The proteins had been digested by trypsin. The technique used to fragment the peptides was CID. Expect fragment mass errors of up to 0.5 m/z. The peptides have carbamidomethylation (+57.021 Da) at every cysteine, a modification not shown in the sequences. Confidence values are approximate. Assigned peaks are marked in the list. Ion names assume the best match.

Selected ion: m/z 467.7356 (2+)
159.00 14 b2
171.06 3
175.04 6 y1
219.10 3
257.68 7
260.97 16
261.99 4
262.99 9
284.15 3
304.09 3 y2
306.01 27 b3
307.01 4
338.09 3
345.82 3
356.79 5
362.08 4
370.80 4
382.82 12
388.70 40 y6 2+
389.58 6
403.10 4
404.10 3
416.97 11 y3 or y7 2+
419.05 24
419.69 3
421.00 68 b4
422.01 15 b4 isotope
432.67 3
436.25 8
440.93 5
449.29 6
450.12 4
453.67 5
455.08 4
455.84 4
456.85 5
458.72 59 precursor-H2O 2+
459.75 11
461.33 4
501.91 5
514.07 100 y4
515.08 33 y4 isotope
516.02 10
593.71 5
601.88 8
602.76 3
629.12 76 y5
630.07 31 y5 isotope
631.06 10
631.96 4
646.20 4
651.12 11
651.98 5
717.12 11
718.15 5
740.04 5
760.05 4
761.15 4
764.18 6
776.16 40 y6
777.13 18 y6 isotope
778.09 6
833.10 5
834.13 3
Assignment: TGFDPIER
ID confidence: 99%
Modifications: none | Elemental formula: C41H63N11O14 | Calculated mass: 933.4556 Da | Precursor error: +1.1 ppm | Intensity explained: 65% | Cleavages seen: 5 of 7 | Order taken from the database: T1-G2, P5-I6